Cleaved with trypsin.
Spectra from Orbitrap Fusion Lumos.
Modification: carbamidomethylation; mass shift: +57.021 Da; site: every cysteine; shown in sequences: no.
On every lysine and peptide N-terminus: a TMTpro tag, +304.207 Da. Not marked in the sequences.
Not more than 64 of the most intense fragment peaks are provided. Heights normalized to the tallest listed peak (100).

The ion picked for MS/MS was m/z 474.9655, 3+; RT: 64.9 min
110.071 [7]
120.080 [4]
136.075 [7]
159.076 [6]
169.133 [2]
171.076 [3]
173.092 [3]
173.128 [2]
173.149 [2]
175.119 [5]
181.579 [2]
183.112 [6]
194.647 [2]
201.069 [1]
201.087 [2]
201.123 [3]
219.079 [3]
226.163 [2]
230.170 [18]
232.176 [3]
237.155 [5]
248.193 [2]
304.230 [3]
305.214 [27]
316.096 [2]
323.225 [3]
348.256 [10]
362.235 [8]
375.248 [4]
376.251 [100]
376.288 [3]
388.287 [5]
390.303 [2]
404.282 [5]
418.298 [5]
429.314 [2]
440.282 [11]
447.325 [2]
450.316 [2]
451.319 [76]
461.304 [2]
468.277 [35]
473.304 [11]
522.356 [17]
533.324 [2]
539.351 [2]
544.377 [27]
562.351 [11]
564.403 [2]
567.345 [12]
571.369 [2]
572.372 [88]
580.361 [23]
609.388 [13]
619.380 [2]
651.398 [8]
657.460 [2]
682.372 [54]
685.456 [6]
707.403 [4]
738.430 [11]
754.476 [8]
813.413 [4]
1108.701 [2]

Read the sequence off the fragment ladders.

Given a precursor m/z of 474.9655 and a charge of 3+, the neutral mass equals 1421.875 Da.

y ions: C-terminus first, starting mass water plus a proton (19.018):
y1 451.319: +432.301 = K(+304.21)
y2 580.361: +129.042 = E
y3 651.398: +71.037 = A
y4 738.430: +87.032 = S
Interval from the last y ion to the full peptide (MH+): 684.45 = an open gap

The b ladder begins at 1.007 (a proton) and is read from the N-terminus:
b1 376.251: +375.244 = A with the terminal +304.21
b2 473.304: +97.053 = P
b3 572.372: +99.068 = V
b4 685.456: +113.084 = L/I

The peptide that matches is APVISAEK, with a calculated mass of 1421.874 Da. Telling L from I takes more than these masses.

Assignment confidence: 99%
Identified fragments: 451.319 -> y1 | 226.163 -> y1^2 | 580.361 -> y2 | 651.398 -> y3 | 738.430 -> y4 | 376.251 -> b1 | 473.304 -> b2 | 572.372 -> b3 | 685.456 -> b4 | 562.351 -> y2-H2O | 754.476 -> b5-H2O | 348.256 -> a1 | 544.377 -> a3 | 657.460 -> a4 | 159.076 -> SA internal | 173.092 -> AE-CO internal | 173.128 -> IS-CO internal | 183.112 -> IS-H2O internal | 201.087 -> AE internal | 201.123 -> IS internal | 305.214 -> cleaved tag